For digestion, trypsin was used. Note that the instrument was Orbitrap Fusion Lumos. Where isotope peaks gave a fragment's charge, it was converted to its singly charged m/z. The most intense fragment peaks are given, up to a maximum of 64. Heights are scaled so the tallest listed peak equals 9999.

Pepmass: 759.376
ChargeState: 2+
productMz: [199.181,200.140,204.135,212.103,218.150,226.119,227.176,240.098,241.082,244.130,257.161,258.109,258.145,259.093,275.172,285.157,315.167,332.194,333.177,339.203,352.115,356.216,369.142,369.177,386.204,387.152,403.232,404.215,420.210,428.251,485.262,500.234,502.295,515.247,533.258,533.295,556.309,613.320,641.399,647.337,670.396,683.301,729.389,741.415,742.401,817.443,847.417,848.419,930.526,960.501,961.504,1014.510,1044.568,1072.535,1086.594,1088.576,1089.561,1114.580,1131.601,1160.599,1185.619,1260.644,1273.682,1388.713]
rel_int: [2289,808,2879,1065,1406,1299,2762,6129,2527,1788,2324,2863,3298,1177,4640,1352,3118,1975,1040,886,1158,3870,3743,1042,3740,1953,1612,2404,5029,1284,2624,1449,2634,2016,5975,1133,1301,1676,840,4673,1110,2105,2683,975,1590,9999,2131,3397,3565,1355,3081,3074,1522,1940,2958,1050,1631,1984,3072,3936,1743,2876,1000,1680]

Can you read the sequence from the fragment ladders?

The precursor has m/z 759.376 and charge 2+, which gives a neutral mass of 1516.737 Da.

From the C-terminus, the y series, with water plus one proton (19.018) as its origin:
y2 204.135: +185.117 = possibly G + K (order not shown)
y3 333.177: +129.042 = E
y4 420.210: +87.033 = S
y5 533.295: +113.085 = L/I
y6 647.337: +114.042 = N
y8 817.443: +170.106 = possibly A + V, or G + L/I (order not shown)
y9 930.526: +113.083 = L/I
y10 1044.568: +114.042 = N
y11 1131.601: +87.033 = S
y12 1260.644: +129.043 = E
y13 1388.713: +128.069 = Q
Difference between MH+ and the last y ion: 129.03 = E

b series, N-terminal end first, starting from the mass of a proton (1.007):
b2 258.109: +257.102 = possibly A + W, or E + Q (order not shown)
b3 387.152: +129.043 = E

The steps fix EQESNL[170.106]NLSE[185.117], where a mass stands for residues that they leave open. I and L are not distinguished.

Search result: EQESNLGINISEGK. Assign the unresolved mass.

GI weighs 170.106, for the gap of 170.106.
GK weighs 185.116, for the gap of 185.117.
Its calculated mass is 1516.737 Da, and the precursor gives 1516.737.

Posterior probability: 99%
Ion assignments: 817.443 y_8 | 240.098 b_2-H2O | 420.210 y_4 | 647.337 y_6 | 369.142 b_3-H2O | 930.526 y_9 | 315.167 y_3-H2O | 1131.601 y_11 | 204.135 y_2 | 1260.644 y_12 | 258.109 b_2 | 241.082 b_2-NH3 | 683.301 b_6-H2O | 1114.580 y_11-NH3 | 387.152 b_3 | 1388.713 y_13 | 1044.568 y_10 | 285.157 NLG internal | 428.251 INIS internal | 533.295 y_5 | 333.177 y_3